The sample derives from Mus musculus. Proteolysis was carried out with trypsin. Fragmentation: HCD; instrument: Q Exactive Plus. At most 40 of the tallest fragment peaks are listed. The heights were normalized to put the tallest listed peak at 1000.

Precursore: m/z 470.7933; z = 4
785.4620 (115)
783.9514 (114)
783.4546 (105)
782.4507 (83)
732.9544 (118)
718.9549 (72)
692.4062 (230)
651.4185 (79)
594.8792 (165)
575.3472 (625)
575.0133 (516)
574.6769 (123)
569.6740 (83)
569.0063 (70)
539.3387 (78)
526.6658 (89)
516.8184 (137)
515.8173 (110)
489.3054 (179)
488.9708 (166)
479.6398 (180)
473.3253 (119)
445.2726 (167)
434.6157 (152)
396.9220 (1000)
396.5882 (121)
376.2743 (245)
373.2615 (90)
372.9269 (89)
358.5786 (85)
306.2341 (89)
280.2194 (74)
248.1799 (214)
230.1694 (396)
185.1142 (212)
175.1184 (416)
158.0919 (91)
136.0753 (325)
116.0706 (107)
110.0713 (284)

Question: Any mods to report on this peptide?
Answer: Yep: a TMT 6/10/11-plex tag on the N-terminus, a TMT 6/10/11-plex tag on K1 and a TMT 6/10/11-plex tag on K2.

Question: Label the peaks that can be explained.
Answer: 175.1184 -> y1, 692.4062 -> y5, 358.5786 -> b3^3, 594.8792 -> b4^2, 396.9220 -> b4^3, 651.4185 -> b5^2, 434.6157 -> b5^3, 732.9544 -> b6^2, 488.9708 -> b6^3, 526.6658 -> b7^3, 158.0919 -> y1-NH3, 136.0753 -> immonium Y, 230.1694 -> tag ion, 489.3054 -> b6^3 isotope

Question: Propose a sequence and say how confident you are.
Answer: [+229.1629]-K[+229.1629]K[+229.1629]EDLYLQR
Probability: 98%

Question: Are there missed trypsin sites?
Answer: Yes, 2; the enzyme did not cut after K1 and K2.